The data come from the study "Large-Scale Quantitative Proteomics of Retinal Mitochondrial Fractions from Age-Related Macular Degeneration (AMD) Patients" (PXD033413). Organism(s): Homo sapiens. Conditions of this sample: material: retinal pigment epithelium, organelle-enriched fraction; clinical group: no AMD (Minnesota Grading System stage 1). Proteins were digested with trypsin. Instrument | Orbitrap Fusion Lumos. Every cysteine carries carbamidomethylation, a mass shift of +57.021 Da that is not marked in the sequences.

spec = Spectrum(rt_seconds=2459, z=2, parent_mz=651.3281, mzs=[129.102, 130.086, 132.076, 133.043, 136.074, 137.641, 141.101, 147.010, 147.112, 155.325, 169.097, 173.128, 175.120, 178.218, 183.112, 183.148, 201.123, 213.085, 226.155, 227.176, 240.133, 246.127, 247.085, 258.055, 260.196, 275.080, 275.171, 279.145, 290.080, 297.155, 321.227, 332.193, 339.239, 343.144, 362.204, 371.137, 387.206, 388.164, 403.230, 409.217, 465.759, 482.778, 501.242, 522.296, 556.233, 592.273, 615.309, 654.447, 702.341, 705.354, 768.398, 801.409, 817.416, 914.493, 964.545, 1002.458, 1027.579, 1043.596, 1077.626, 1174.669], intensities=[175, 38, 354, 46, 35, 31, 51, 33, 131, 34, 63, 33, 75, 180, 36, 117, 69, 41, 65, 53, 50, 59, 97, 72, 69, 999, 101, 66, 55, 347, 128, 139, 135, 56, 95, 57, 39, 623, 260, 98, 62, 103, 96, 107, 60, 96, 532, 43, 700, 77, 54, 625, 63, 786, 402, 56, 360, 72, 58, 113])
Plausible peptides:
- NCIIVSPDAGGAK, probability 99%
Modified residues: only the fixed ones
Mass error: -2.2 ppm
Bond coverage: 9 of 12
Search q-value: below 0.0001
Neutral mass: 1300.642 Da
Interpreted peaks: 129.102 y1-H2O+, 130.086 y1-NH3+, 133.043 Imm-C(cam), 147.112 y1+, 201.123 y2-NH3+, 213.085 internal PD, 227.176 internal II, 247.085 a2+, 258.055 b2-NH3+, 275.080 b2+, 275.171 y3+, 332.193 y4+, 371.137 b3-NH3+, 387.206 internal CII, 388.164 b3+, 403.230 y5+, 615.309 y7+, 702.341 y8+, 801.409 y9+, 914.493 y10+, 1027.579 y11+
Probably co-isolated: KPIPDEHLILK (2+, m/z 651.89): 226.155 b2+, 260.196 y2+, 339.239 b3+, 817.416 b7+, 964.545 y8+, 1077.626 y9+